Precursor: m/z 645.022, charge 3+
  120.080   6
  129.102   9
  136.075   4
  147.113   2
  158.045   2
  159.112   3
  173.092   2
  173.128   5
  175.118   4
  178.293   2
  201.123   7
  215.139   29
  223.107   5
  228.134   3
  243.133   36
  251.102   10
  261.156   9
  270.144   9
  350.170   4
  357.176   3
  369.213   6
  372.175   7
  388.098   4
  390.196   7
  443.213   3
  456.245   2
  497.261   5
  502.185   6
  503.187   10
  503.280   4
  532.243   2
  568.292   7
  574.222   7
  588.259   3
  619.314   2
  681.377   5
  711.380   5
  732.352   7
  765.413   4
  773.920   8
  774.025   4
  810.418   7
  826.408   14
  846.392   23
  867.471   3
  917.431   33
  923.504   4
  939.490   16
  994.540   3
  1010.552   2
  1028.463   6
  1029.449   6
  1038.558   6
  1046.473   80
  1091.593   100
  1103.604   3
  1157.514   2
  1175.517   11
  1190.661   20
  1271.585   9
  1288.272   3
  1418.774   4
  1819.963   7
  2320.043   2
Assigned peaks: 173.128 = a(2); 175.118 = y(1); 201.123 = b(2); 270.144 = b(3)-18; 357.176 = int(QS[Formyl]I); 369.213 = b(4)-18; 456.245 = int(VQS[Formyl]I); 497.261 = y(4); 568.292 = y(5); 681.377 = y(6); 773.920 = y(14)^2; 810.418 = y(7); 923.504 = y(8); 994.540 = y(9); 1010.552 = b(10); 1091.593 = y(10); 1190.661 = y(11); 1418.774 = y(13); 1819.963 = y(17)
Possible peptides:
1) ISSVQS[Formyl]IVPALEIANAHR (85%)
Formula: C84H141N25O27
From protein: 60 kDa heat shock protein, mitochondrial (Hspd1, P63038)
Residues: 251-268
Species: Mus musculus
Measured neutral mass: 1932.044 Da
Residues the ladder does not order: S3-V4, S6-I7, N15-H17

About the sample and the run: Organism(s): Mus musculus. Recorded for this sample: material: CD4+ effector T cells; extract: Strep-Tactin affinity purification of PD-1 complexes. The proteins were cleaved with trypsin. The data come from Orbitrap Fusion Lumos. The peak lists were processed by MaxQuant, which moves fragments of known charge to their 1+ m/z.